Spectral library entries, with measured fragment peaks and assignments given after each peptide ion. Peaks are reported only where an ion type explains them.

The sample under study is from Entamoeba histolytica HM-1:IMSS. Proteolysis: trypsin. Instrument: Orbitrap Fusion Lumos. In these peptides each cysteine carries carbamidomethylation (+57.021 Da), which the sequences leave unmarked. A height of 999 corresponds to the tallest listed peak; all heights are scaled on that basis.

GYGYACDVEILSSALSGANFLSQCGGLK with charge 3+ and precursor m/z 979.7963
    216.098  76 (internal SQ)
    221.092  109 (b2)
    234.123  75 (internal NF-28)
    243.109  52 (internal GAN)
    260.197  52 (y2)
    261.159  45 (internal FL)
    262.118  46 (internal NF)
    275.081  81 (internal CGG)
    278.114  166 (b3)
    317.219  83 (y3)
    330.141  84 (internal SGAN)
    347.102  67 (internal ACD)
    359.194  55 (internal LSSA)
    374.240  177 (y4)
    390.178  49 (internal GANF)
    413.182  146 (a4)
    441.177  62 (b4)
    484.221  105 (a5)
    504.176  65 (internal CDVE)
    512.215  82 (b5)
    534.271  396 (y5)
    644.249  48 (a6)
    645.305  92 (y6-17)
    661.317  39 (y13-17^2)
    662.328  221 (y6)
    672.244  75 (b6)
    732.334  48 (y7-17)
    749.360  999 (y7)
    787.270  65 (b7)
    862.444  635 (y8)
    868.326  63 (b8-18)
    886.333  109 (b8)
    991.504  45 (y9-18)
    997.372  60 (b9-18)
    1009.512  403 (y9)
    1015.381  393 (b9)
    1100.473  42 (a10)
    1106.528  90 (y10-17)
    1110.453  110 (b10-18)
    1123.556  409 (y10)
    1128.466  665 (b10)
    1194.590  219 (y11)
    1234.584  77 (y12-17)
    1241.546  158 (b11)
    1251.614  579 (y12)
    1320.633  50 (y13-18)
    1321.624  132 (y13-17)
    1328.585  49 (b12)
    1338.645  671 (y13)
    1397.603  59 (b13-18)
    1434.701  59 (y14-17)
    1451.735  172 (y14)
    1468.640  68 (b14-18)
    1486.652  52 (b14)
    1522.776  55 (y15)
    1609.796  44 (y16)
    1696.826  66 (y17)
ID confidence: 99%